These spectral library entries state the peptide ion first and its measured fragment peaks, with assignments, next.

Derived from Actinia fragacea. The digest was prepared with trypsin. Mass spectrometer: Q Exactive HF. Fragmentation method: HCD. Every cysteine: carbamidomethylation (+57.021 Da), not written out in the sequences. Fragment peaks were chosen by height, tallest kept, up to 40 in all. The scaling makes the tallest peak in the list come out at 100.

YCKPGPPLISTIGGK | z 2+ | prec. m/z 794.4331
126.294 4
129.103 69 y1-18
130.087 5 y1-17
136.076 38 imm(Y)
147.113 9 y1
181.098 51
204.135 7 y2
207.113 6
228.135 23 internal-IGG
248.161 7
261.156 25 y3
271.123 7
272.107 6
289.133 28 internal-CK
296.107 17 a2
299.172 24
307.075 14
324.102 67 b2
362.204 6
374.241 4 y4
452.196 6 b3
462.273 9 internal-PGPPL
491.800 6 y10^2
562.320 15 y6
568.838 7 y12^2
575.355 12 internal-PGPPLI
632.885 22 y13^2
675.403 5 y7
719.372 5
818.442 4
885.541 6 y9
982.593 24 y10
1039.613 11 y11
1061.526 5
1118.659 5 y12-18
1136.667 100 y12
1176.553 12
1264.763 7 y13
1289.640 5
1360.676 6
Assignment confidence: 99%